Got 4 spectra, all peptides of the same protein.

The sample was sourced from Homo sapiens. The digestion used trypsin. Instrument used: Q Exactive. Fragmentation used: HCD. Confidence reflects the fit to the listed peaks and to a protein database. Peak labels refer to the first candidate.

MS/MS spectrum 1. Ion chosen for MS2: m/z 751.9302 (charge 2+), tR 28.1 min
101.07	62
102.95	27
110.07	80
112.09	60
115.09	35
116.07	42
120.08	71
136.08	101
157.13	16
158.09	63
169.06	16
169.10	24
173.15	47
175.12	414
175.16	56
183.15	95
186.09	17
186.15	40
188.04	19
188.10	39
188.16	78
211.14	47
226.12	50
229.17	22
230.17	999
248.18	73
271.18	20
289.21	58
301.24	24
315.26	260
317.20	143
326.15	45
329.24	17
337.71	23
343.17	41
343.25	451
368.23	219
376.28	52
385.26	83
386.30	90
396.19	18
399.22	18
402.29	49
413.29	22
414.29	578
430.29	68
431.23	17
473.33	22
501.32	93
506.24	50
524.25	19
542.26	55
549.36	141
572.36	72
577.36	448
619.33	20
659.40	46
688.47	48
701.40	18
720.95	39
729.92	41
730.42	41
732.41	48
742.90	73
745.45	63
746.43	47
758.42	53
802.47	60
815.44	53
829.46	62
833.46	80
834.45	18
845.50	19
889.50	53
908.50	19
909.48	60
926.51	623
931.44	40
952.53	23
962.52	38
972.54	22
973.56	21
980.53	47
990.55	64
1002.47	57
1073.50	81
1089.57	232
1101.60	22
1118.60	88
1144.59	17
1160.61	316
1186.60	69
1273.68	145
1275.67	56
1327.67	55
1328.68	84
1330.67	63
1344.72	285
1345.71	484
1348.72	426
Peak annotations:
tag ion	230.17
y9	926.51
b2	414.29
b1	343.25
b3	577.36
y1	175.12
y11	1160.61
a1	315.26
y10	1089.57
y3-NH3	368.23
a3	549.36
imm. Y	136.08
internal PI-CO	183.15
a2	386.30
b9	1118.60
y3	385.26
b8	990.55
b5	745.45
y1-NH3	158.09
imm. Q	101.07
y8	829.46
imm. R-NH3	112.09
b6	802.47
y9-NH3	909.48
internal PAGSTQ	542.26
y7	758.42
b7	889.50
internal QP	226.12
internal PI	211.14
internal PA	169.10
b8-H2O	972.54
y2-NH3	271.18
y9-H2O	908.50
y6	701.40
Interpretation: (+229.16)-LAYPAGSTQPIR
How sure: confident
Runners-up: none close

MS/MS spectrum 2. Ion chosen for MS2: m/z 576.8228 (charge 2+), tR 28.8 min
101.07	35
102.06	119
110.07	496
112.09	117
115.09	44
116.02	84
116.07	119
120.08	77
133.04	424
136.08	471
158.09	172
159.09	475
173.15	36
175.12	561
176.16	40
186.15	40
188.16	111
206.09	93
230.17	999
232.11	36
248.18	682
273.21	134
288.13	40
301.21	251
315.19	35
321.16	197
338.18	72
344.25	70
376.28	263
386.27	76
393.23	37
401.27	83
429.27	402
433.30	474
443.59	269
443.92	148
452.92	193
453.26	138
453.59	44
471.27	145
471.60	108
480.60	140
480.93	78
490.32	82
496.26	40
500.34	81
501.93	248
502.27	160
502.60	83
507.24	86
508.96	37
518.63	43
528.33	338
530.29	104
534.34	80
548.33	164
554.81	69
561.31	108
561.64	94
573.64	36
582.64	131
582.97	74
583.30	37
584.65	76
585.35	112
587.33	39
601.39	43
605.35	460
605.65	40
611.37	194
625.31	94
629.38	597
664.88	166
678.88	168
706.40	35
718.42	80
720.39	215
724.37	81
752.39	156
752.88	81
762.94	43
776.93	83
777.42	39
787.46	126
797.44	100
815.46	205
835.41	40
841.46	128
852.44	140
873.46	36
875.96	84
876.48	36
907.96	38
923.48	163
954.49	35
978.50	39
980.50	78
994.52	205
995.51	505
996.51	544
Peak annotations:
tag ion	230.17
b4	629.38
y1	175.12
imm. W	159.09
imm. Y	136.08
b2	429.27
b3	528.33
b1	301.21
b5	815.46
y2-NH3	321.16
b4-H2O	611.37
y1-NH3	158.09
y6	852.44
a1	273.21
a5	787.46
imm. R-NH3	112.09
b5-H2O	797.44
y4	625.31
y3-NH3	507.24
a2	401.27
y5	724.37
a3	500.34
y2	338.18
a4	601.39
y6-NH3	835.41
imm. Q	101.07
Interpretation: (+229.16)-AQVTWYR
How sure: confident
Runners-up: none close

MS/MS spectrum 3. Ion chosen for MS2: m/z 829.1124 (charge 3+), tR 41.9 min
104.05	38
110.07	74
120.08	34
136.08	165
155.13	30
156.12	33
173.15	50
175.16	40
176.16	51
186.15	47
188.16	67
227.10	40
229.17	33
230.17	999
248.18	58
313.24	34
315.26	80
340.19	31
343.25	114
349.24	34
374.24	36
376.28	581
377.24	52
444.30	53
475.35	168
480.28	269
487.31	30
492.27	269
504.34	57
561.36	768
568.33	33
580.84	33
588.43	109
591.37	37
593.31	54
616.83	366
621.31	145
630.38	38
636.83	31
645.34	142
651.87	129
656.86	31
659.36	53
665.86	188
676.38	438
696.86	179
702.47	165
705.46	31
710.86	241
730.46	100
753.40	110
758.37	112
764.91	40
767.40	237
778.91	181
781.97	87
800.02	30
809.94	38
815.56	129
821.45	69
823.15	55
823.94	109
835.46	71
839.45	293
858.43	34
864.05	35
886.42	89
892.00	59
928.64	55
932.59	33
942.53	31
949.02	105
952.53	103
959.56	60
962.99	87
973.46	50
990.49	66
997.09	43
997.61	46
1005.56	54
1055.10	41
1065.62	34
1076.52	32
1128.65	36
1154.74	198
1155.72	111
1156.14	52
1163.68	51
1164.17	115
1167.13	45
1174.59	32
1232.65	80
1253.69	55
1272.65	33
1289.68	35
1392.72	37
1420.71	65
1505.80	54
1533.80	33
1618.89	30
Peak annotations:
tag ion	230.17
y3	561.36
y1	376.28
y4	676.38
b9²⁺	616.83
y5	839.45
b6²⁺	480.28
b11²⁺	710.86
b12²⁺	767.40
imm. Y	136.08
b10²⁺	645.34
b1	343.25
b13²⁺	823.94
y6	952.53
b15²⁺	962.99
a1	315.26
b9	1232.65
b11	1420.71
b6	959.56
y2	504.34
y9	1253.69
a12	1505.80
y4-NH3	659.36
imm. M	104.05
a11	1392.72
b3	591.37
b4²⁺	374.24
b10	1289.68
imm. F	120.08
y7	1065.62
b12	1533.80
b10-NH3	1272.65
b10-NH3²⁺	636.83
b6-NH3	942.53
y2-NH3	487.31
Interpretation: (+229.16)-ITFRPDSADGMLLYN(+0.98)GQK(+229.16)
How sure: confident
Runners-up: none close

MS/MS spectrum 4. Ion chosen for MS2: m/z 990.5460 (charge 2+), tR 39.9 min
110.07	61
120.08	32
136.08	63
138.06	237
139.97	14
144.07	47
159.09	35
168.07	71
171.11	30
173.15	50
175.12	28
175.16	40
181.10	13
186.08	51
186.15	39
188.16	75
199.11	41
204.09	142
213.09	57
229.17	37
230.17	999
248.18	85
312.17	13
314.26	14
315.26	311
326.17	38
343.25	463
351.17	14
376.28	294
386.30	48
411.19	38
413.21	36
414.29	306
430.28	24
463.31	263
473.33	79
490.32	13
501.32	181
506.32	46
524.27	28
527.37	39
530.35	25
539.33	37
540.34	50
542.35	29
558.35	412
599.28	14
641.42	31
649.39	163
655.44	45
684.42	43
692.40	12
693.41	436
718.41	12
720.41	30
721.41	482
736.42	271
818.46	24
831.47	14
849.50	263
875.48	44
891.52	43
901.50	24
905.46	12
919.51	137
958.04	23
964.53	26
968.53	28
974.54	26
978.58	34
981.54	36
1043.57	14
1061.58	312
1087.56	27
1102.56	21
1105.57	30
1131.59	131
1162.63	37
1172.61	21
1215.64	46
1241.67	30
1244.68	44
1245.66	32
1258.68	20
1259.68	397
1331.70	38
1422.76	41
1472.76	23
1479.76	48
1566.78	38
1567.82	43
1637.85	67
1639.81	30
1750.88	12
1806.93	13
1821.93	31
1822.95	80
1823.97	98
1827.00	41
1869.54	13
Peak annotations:
tag ion	230.17
b5	721.41
b1	343.25
a5	693.41
b4	558.35
y9	1259.68
y7	1061.58
a1	315.26
b2	414.29
y1	376.28
y4	736.42
y2	463.31
y5	849.50
b3	501.32
y3	649.39
b7	919.51
b9	1131.59
a3	473.33
y13	1637.85
imm. Y	136.08
internal PD	213.09
b4-H2O	540.34
a2	386.30
y11	1479.76
b10	1244.68
a7	891.52
y10	1422.76
internal PT	199.11
internal PTPD	411.19
internal PDI	326.17
b11	1331.70
y8	1162.63
precursor-H2O²⁺	981.54
internal PDIS	413.21
imm. W	159.09
y9-H2O	1241.67
internal PT-CO	171.11
internal PTPDI	524.27
y6	964.53
a4	530.35
b7-H2O	901.50
b6	818.46
internal PDISW	599.28
y7-H2O	1043.57
internal PT-H2O	181.10
y4-H2O	718.41
Interpretation: (+229.16)-IASGYPTPDISWSK(+229.16)
How sure: confident
Runners-up: none close

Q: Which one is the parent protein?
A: Basement membrane-specific heparan sulfate proteoglycan core protein (HSPG2, P98160).